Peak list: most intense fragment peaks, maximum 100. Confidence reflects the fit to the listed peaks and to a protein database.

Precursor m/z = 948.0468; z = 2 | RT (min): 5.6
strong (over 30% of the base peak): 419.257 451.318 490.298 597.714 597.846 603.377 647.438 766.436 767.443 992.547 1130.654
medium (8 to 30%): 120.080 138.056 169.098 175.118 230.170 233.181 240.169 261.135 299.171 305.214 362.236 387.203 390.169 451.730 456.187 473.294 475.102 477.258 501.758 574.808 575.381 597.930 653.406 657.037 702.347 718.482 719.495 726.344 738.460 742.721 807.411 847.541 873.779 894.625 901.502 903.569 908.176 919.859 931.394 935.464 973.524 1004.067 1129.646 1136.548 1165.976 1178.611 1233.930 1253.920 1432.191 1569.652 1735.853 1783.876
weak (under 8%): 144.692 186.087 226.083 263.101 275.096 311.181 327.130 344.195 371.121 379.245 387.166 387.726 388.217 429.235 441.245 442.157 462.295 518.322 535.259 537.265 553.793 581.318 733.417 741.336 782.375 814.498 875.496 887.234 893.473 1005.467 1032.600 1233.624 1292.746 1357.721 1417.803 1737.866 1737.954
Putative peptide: (+304.21)-NALYPEGQAPVK(+304.21)
Certainty: 0.99
Other contenders: none
Modifications: a TMTpro tag on the N-terminus and a TMTpro tag on K12; Formula: C74[13C]14H141N17[15N]4O24; Calculated mass: 1894.0809 Da; Mass error: -1.0 ppm; Bonds covered: 9 of 11; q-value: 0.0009; Protein's organism: Homo sapiens; Precursor neutral mass: 1894.079 Da; Residues whose order the peaks leave open: G7-Q8, P10-V11
Peaks accounted for:
647.438: y(3)
603.377: b(3)
490.298: b(2)
766.436: b(4)
451.318: y(1)
419.257: b(1)
992.547: b(6)
305.214: whole tag
903.569: y(6)
1129.646: y(8)
718.482: y(4)
390.169: int(YPE)
575.381: a(3)
462.295: a(2)
1032.600: y(7)

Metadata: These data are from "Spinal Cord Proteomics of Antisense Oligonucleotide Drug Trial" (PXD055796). The biological source of the sample is Homo sapiens. The sample: run type: fraction series; material: spinal cord tissue; extract: high-pH reversed-phase peptide fraction; fraction: 87. Protease: trypsin. The peptide ions were fragmented by HCD; the mass spectrometer was Orbitrap Astral.